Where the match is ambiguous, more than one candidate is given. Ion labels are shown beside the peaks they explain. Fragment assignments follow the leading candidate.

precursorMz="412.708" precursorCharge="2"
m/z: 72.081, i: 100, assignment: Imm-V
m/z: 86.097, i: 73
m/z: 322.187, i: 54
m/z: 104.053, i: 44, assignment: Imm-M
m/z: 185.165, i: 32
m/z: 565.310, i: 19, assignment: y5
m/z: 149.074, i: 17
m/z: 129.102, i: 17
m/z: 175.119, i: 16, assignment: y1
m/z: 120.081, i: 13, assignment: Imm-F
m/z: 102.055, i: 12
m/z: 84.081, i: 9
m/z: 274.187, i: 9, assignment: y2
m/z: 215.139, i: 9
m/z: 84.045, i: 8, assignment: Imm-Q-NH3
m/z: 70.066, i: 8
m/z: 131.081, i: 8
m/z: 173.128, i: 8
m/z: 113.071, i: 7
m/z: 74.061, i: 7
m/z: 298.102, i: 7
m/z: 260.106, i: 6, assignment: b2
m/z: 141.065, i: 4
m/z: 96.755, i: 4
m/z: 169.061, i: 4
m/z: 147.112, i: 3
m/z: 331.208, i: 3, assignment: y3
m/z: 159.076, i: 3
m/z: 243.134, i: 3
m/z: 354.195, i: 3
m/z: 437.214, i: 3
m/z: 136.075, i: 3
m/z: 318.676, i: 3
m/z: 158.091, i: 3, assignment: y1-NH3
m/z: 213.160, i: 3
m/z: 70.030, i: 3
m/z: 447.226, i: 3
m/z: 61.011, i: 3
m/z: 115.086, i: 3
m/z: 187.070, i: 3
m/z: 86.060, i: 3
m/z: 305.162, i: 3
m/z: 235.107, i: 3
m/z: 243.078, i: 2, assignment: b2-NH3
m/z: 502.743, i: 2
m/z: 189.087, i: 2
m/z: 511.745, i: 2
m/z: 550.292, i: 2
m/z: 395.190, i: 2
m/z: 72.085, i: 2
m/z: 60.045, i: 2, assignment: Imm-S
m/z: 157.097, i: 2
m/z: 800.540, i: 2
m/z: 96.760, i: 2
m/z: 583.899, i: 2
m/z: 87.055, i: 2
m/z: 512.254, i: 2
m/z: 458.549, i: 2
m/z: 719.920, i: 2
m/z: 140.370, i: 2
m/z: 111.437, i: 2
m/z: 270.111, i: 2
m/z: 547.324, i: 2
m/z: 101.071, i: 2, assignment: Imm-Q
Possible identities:
#1 MQSFGVR (good, 85%)
Elemental formula: C35H57N11O10S
Theoretical neutral mass: 823.4011 Da
Bonds covered: 4 of 6
Residues whose order the peaks leave open: M1-Q2, S3-F4

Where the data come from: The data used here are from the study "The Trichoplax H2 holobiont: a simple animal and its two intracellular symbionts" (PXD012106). Sampled organism(s): Trichoplax sp. H2. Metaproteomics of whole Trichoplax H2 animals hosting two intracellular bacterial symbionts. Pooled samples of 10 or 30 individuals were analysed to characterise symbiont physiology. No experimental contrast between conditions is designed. Sample conditions: material: whole animals. The protease here was trypsin. The mass spectrometer used was Q Exactive, with HCD as the fragmentation method.